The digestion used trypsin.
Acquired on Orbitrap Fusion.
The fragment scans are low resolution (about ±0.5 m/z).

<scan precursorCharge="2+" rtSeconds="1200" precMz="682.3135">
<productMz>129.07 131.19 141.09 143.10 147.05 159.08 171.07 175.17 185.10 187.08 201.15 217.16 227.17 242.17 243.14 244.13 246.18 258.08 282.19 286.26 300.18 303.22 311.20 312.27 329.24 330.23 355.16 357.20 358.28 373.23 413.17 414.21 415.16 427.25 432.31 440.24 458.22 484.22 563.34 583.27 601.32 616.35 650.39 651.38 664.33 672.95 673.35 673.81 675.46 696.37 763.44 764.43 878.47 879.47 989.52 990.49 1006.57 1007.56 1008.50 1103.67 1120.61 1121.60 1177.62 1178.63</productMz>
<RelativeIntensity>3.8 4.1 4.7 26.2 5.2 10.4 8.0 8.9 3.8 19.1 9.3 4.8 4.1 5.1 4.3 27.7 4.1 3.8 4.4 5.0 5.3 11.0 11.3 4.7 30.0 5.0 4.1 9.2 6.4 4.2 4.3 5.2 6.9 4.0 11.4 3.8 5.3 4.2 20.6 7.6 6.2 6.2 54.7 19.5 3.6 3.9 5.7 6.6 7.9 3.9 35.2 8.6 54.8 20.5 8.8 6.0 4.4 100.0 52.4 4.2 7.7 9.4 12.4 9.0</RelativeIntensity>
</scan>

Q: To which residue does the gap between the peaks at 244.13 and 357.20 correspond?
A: The residue mass of leucine or isoleucine (L/I) is 113.08, which matches the gap of 113.07.

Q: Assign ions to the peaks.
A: 175.17 y1 +R, 303.22 y2 +Q, 432.31 y3 +E, 563.34 y4 +M, 650.39 y5 +S, 763.44 y6 +L, 878.47 y7 +D, 1007.56 y8 +E, 1120.61 y9 +I, 1177.62 y10 +G, 187.08 b2 +GE, 244.13 b3 +G, 357.20 b4 +I, 601.32 b6 +ED, 286.26 y2-NH3, 414.21 y3-H2O, 415.16 y3-NH3, 989.52 y8-H2O, 227.17 b3-NH3, 583.27 b6-H2O, 696.37 b7-H2O, 159.08 a2, 329.24 a4, 458.22 a5, 673.35 p-H2O^2, 651.38 y5+i, 764.43 y6+i, 879.47 y7+i, 1008.50 y8+i, 1178.63 y10+i

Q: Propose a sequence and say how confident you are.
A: GEGIEDLSMEQR
Confidence: almost certain